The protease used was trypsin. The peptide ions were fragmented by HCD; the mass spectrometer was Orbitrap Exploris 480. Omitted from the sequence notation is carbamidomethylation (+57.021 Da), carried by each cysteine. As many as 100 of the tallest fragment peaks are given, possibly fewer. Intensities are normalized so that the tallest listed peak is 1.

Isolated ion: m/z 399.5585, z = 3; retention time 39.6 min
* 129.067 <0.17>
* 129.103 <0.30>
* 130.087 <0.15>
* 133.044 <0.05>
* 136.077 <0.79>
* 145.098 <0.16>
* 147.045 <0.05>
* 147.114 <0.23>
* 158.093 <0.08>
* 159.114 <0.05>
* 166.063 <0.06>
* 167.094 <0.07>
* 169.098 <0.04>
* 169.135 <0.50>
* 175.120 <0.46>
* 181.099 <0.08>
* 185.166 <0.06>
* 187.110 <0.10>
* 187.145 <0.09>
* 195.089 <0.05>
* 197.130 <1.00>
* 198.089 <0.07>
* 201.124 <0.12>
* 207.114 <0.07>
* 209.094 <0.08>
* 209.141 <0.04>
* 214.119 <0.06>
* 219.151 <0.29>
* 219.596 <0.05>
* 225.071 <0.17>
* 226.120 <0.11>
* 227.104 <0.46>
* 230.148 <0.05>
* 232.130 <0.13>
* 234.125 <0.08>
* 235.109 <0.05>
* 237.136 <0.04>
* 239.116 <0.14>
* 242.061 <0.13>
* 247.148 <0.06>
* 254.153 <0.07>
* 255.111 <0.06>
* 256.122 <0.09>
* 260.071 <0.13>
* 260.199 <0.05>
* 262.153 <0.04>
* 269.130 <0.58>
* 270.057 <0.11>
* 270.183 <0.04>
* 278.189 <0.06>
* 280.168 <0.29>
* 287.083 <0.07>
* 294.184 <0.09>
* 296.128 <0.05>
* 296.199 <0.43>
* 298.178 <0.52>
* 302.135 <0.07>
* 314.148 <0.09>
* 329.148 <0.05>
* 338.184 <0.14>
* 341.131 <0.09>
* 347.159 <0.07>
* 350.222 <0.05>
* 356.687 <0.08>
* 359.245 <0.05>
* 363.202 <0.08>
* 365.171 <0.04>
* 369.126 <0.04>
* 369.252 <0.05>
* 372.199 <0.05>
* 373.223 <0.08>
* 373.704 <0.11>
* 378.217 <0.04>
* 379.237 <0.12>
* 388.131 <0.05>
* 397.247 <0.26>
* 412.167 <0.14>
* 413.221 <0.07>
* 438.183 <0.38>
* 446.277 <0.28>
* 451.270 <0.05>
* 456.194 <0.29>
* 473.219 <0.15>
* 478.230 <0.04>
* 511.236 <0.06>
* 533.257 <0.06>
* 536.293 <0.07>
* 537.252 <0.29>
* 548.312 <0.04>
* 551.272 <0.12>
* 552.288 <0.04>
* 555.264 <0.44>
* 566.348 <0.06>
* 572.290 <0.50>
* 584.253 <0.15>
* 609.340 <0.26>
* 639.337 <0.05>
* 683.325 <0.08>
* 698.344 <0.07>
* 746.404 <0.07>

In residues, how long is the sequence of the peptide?
Number of residues: 10.

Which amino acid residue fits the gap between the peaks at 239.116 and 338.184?
gap=99.068; residue=valine (V); residue mass=99.068

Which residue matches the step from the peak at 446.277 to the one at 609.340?
A residue mass of 163.063, that of tyrosine (Y), matches the observed gap of 163.063.

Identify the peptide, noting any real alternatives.
THVLHYSALR (0.99)

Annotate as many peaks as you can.
136.077 is immonium Y | 175.120 is y1+ | 446.277 is y4+ | 609.340 is y5+ | 338.184 is b3+ | 239.116 is b2+ | 373.704 is y6++ | 158.093 is y1-NH3+ | 746.404 is y6+ | 359.245 is y3+ | 451.270 is b4+ | 548.312 is y9++

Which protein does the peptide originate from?
RING finger protein 17 (A0A8R2AQT8), residues 814 to 823.

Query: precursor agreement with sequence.
Compared with the calculated m/z (399.5560), the error amounts to +6.2 ppm.